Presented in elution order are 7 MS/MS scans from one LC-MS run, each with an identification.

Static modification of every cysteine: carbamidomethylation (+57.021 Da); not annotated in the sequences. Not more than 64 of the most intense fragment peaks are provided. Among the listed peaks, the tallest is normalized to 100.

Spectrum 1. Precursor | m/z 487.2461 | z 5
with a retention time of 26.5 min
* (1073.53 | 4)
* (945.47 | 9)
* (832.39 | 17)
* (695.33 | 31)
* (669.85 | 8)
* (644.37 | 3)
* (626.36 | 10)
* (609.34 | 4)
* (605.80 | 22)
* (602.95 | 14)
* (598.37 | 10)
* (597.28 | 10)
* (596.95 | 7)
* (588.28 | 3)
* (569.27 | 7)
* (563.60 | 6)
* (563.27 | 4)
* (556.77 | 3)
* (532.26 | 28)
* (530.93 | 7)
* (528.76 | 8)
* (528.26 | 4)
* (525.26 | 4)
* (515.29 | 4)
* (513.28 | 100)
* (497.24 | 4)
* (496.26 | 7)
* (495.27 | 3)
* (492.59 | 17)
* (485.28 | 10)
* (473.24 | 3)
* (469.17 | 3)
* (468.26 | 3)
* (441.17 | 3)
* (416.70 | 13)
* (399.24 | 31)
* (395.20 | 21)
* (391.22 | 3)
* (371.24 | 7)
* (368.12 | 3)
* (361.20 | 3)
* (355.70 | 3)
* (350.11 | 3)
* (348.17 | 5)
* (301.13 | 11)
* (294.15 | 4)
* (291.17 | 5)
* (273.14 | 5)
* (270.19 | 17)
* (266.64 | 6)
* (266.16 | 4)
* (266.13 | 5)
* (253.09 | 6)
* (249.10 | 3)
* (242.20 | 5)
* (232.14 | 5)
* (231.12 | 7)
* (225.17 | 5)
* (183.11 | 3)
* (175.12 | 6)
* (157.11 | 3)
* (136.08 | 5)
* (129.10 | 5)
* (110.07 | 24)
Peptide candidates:
  RLENITDDHKHQIHYHYGR | very high, 99%
Annotated peaks: 175.12 = y1 | 232.14 = y2 | 395.20 = y3 | 532.26 = y4 | 266.64 = y4 2+ | 695.33 = y5 | 348.17 = y5 2+ | 832.39 = y6 | 416.70 = y6 2+ | 945.47 = y7 | 473.24 = y7 2+ | 1073.53 = y8 | 605.80 = y9 2+ | 669.85 = y10 2+ | 492.59 = y11 3+ | 530.93 = y12 3+ | 569.27 = y13 3+ | 602.95 = y14 3+ | 270.19 = b2 | 399.24 = b3 | 513.28 = b4 | 626.36 = b5 | 157.11 = y1-H2O | 528.76 = y8-NH3 2+ | 597.28 = y9-NH3 2+ | 495.27 = b4-H2O | 609.34 = b5-NH3 | 355.70 = b6-NH3 2+ | 242.20 = a2 | 371.24 = a3 | 485.28 = a4 | 598.37 = a5 | 253.09 = internal DH | 266.13 = internal HQ | 266.16 = internal HK | 273.14 = internal HY-CO | 301.13 = internal HY | 368.12 = internal DDH | 469.17 = internal TDDH | 110.07 = imm H | 136.08 = imm Y

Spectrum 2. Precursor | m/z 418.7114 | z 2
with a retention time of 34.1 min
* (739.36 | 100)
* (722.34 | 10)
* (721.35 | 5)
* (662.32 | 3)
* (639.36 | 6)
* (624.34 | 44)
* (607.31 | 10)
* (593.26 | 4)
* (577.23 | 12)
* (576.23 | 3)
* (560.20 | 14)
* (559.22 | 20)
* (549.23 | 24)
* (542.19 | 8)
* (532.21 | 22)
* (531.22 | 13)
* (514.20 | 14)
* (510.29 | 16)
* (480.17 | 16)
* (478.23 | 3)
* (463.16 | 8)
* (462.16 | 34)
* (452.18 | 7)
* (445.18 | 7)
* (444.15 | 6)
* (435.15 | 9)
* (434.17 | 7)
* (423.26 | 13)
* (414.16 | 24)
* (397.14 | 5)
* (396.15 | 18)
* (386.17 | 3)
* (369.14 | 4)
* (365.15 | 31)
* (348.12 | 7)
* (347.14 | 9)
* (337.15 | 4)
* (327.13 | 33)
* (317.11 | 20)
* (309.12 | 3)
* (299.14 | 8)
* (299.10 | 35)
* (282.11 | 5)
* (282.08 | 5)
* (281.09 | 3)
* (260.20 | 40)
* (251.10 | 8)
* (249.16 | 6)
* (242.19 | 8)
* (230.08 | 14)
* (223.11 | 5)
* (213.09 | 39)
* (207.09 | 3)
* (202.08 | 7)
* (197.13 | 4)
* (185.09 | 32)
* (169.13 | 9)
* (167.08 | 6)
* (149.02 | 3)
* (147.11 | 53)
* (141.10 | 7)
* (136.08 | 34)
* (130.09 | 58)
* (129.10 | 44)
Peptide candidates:
  PDNSYIK | very high, 99%
Annotated peaks: 147.11 = y1 | 260.20 = y2 | 423.26 = y3 | 510.29 = y4 | 624.34 = y5 | 739.36 = y6 | 213.09 = b2 | 327.13 = b3 | 414.16 = b4 | 577.23 = b5 | 129.10 = y1-H2O | 130.09 = y1-NH3 | 242.19 = y2-H2O | 607.31 = y5-NH3 | 721.35 = y6-H2O | 722.34 = y6-NH3 | 309.12 = b3-H2O | 396.15 = b4-H2O | 397.14 = b4-NH3 | 559.22 = b5-H2O | 560.20 = b5-NH3 | 185.09 = a2 | 299.14 = a3 | 386.17 = a4 | 549.23 = a5 | 202.08 = internal NS | 223.11 = internal SY-CO | 230.08 = internal DN | 251.10 = internal SY | 299.10 = internal DNS-H2O | 317.11 = internal DNS | 347.14 = internal NSY-H2O | 365.15 = internal NSY | 478.23 = internal NSYI | 480.17 = internal DNSY | 136.08 = imm Y

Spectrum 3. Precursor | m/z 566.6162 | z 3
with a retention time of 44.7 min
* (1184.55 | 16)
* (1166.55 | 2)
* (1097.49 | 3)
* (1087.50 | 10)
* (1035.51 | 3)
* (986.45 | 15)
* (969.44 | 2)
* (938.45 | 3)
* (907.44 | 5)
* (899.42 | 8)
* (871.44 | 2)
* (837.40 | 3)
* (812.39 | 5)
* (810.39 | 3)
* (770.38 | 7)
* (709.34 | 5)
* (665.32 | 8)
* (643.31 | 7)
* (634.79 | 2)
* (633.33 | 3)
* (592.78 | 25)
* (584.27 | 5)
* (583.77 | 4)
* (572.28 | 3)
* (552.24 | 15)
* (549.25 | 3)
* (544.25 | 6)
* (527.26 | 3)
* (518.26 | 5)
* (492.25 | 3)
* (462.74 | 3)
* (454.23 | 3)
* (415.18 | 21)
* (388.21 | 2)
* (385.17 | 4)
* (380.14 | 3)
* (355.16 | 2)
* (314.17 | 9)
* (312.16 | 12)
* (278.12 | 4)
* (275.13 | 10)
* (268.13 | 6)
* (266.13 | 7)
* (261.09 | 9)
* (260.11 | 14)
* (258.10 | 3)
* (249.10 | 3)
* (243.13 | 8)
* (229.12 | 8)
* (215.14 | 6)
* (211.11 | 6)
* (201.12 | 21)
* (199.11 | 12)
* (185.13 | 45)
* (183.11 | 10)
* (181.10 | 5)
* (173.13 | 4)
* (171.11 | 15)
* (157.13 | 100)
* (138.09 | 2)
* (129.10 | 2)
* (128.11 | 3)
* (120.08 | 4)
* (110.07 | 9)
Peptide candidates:
  ALEVTPTSSFLHHQM | very high, 99%
Annotated peaks: 278.12 = y2 | 415.18 = y3 | 552.24 = y4 | 665.32 = y5 | 812.39 = y6 | 899.42 = y7 | 986.45 = y8 | 1087.50 = y9 | 544.25 = y9 2+ | 1184.55 = y10 | 592.78 = y10 2+ | 643.31 = y11 2+ | 185.13 = b2 | 314.17 = b3 | 260.11 = y2-H2O | 261.09 = y2-NH3 | 969.44 = y8-NH3 | 1166.55 = y10-H2O | 583.77 = y10-H2O 2+ | 584.27 = y10-NH3 2+ | 634.79 = y11-NH3 2+ | 633.33 = b12-H2O 2+ | 157.13 = a2 | 171.11 = internal TP-CO | 173.13 = internal VT-CO | 181.10 = internal TP-H2O | 183.11 = internal VT-H2O | 199.11 = internal TP | 201.12 = internal VT | 211.11 = internal EV-H2O | 215.14 = internal LE-CO | 229.12 = internal EV | 243.13 = internal LE | 266.13 = internal HQ | 275.13 = internal HH | 388.21 = internal LHH | 110.07 = imm H | 120.08 = imm F

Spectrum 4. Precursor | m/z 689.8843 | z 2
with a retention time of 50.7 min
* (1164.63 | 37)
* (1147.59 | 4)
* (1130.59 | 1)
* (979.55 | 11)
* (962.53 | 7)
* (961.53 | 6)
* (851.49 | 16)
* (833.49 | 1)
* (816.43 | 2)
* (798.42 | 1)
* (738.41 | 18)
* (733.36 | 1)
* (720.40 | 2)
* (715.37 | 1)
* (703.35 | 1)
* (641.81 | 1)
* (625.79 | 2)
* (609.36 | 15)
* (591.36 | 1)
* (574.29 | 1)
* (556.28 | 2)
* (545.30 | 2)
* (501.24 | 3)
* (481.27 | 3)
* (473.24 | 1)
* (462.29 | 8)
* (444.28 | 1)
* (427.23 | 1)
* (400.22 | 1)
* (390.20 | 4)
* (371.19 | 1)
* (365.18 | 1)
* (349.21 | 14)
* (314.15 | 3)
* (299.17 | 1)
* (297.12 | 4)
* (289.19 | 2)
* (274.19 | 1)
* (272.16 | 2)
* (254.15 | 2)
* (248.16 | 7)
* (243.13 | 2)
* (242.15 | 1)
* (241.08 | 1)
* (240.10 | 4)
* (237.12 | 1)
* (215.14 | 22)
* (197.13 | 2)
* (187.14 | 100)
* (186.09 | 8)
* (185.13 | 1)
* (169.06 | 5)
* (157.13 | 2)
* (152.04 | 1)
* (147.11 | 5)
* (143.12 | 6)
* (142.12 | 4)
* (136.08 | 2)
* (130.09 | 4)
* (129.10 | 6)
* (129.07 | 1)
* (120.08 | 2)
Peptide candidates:
  TIGQQLEFLTTK | very high, 99%
Annotated peaks: 147.11 = y1 | 248.16 = y2 | 349.21 = y3 | 462.29 = y4 | 609.36 = y5 | 738.41 = y6 | 851.49 = y7 | 979.55 = y8 | 1164.63 = y10 | 215.14 = b2 | 272.16 = b3 | 400.22 = b4 | 129.10 = y1-H2O | 130.09 = y1-NH3 | 444.28 = y4-H2O | 591.36 = y5-H2O | 961.53 = y8-H2O | 962.53 = y8-NH3 | 481.27 = y8-H2O 2+ | 545.30 = y9-H2O 2+ | 1147.59 = y10-NH3 | 197.13 = b2-H2O | 254.15 = b3-H2O | 187.14 = a2 | 186.09 = internal GQ | 242.15 = internal QL | 243.13 = internal LE | 299.17 = internal IGQ | 314.15 = internal GQQ | 371.19 = internal QLE | 390.20 = internal LEF | 427.23 = internal IGQQ | 120.08 = imm F

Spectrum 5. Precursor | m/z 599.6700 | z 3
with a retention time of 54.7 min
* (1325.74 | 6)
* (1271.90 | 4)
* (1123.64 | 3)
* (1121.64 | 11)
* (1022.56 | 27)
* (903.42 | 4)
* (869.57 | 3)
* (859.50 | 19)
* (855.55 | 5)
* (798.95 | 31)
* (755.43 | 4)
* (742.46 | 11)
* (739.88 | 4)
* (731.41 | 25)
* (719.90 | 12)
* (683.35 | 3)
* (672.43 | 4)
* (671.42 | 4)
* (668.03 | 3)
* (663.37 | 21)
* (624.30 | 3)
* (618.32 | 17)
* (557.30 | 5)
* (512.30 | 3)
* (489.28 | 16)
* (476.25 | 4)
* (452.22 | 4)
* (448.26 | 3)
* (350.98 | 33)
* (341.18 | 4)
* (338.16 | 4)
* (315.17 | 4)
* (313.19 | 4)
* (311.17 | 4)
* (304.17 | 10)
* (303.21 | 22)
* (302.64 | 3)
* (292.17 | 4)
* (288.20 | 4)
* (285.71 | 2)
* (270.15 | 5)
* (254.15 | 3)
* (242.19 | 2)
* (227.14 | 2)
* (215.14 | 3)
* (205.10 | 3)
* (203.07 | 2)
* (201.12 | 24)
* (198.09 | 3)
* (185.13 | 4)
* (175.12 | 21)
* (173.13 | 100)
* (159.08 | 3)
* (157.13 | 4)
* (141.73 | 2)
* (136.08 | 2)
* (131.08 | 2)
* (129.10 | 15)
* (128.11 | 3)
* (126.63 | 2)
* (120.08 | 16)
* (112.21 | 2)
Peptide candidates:
  SLSALGFVYKLEGEKR | very high, 99%
Annotated peaks: 175.12 = y1 | 303.21 = y2 | 489.28 = y4 | 618.32 = y5 | 731.41 = y6 | 859.50 = y7 | 1022.56 = y8 | 1121.64 = y9 | 1325.74 = y11 | 663.37 = y11 2+ | 719.90 = y12 2+ | 755.43 = y13 2+ | 798.95 = y14 2+ | 201.12 = b2 | 270.15 = b3-H2O | 341.18 = b4-H2O | 173.13 = a2 | 131.08 = internal SA-CO | 157.13 = internal AL-CO | 159.08 = internal SA | 185.13 = internal AL | 205.10 = internal GF | 242.19 = internal KL | 292.17 = internal YK | 304.17 = internal GFV | 315.17 = internal GEK | 120.08 = imm F | 136.08 = imm Y

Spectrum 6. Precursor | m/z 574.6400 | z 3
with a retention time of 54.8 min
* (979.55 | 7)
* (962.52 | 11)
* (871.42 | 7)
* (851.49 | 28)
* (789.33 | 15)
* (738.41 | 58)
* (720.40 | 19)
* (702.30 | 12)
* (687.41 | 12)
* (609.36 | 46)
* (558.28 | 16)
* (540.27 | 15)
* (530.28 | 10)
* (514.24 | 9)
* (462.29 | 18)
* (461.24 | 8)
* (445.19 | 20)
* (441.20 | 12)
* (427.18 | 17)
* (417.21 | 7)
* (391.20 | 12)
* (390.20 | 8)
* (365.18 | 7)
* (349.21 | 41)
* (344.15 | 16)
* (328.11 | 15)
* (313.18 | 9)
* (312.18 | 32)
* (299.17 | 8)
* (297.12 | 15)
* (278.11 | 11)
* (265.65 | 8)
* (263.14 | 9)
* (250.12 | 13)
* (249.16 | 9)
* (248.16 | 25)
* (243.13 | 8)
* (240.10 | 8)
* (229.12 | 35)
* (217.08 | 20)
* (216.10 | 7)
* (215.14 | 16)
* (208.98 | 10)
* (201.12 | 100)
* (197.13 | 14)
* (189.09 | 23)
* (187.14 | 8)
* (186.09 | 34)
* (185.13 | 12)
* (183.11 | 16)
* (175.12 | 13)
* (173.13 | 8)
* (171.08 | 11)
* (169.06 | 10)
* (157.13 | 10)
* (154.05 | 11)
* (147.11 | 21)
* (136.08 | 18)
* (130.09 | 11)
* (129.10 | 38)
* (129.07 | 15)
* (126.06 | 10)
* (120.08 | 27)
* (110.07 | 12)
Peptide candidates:
  VEDTIGQQLEFLTTK | very high, 99%
Annotated peaks: 147.11 = y1 | 248.16 = y2 | 349.21 = y3 | 462.29 = y4 | 609.36 = y5 | 738.41 = y6 | 851.49 = y7 | 979.55 = y8 | 229.12 = b2 | 344.15 = b3 | 445.19 = b4 | 558.28 = b5 | 871.42 = b8 | 129.10 = y1-H2O | 130.09 = y1-NH3 | 720.40 = y6-H2O | 962.52 = y8-NH3 | 427.18 = b4-H2O | 540.27 = b5-H2O | 201.12 = a2 | 530.28 = a5 | 186.09 = internal GQ | 187.14 = internal TI-CO | 189.09 = internal DT-CO | 197.13 = internal TI-H2O | 215.14 = internal TI | 217.08 = internal DT | 243.13 = internal LE | 299.17 = internal IGQ | 390.20 = internal LEF | 120.08 = imm F

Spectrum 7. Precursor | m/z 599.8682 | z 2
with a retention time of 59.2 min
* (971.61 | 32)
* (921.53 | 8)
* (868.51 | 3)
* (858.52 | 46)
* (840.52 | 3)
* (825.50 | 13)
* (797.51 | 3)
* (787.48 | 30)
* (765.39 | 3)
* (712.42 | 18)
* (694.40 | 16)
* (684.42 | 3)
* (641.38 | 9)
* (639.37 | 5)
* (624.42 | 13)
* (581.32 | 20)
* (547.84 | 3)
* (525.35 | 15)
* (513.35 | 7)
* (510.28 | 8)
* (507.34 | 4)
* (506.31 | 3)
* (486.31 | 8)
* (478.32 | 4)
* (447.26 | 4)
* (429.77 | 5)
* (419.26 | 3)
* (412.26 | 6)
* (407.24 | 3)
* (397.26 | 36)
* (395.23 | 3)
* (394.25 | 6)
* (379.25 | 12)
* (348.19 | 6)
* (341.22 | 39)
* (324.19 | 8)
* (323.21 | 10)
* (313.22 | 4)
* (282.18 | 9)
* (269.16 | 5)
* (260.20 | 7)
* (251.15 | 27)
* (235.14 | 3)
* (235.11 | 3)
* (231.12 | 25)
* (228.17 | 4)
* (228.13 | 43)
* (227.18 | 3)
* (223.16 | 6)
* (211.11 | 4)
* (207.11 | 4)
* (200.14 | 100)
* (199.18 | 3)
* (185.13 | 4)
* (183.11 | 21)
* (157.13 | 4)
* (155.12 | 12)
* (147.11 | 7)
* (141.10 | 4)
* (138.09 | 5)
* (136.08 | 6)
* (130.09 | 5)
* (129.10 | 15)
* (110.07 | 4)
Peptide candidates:
  NLLAYVKHLK | very high, 99%
Annotated peaks: 147.11 = y1 | 260.20 = y2 | 397.26 = y3 | 525.35 = y4 | 624.42 = y5 | 787.48 = y6 | 394.25 = y6 2+ | 858.52 = y7 | 429.77 = y7 2+ | 971.61 = y8 | 486.31 = y8 2+ | 228.13 = b2 | 341.22 = b3 | 412.26 = b4 | 129.10 = y1-H2O | 130.09 = y1-NH3 | 379.25 = y3-H2O | 507.34 = y4-H2O | 211.11 = b2-NH3 | 323.21 = b3-H2O | 324.19 = b3-NH3 | 395.23 = b4-NH3 | 921.53 = b8-H2O | 200.14 = a2 | 313.22 = a3 | 157.13 = internal LA-CO | 185.13 = internal LA | 199.18 = internal LL-CO | 207.11 = internal AY-CO | 223.16 = internal HL-CO | 227.18 = internal LL | 235.11 = internal AY | 251.15 = internal HL | 348.19 = internal LAY | 447.26 = internal LAYV | 478.32 = internal VKHL | 110.07 = imm H | 136.08 = imm Y

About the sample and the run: Organism of origin: Homo sapiens. Fragmentation by HCD.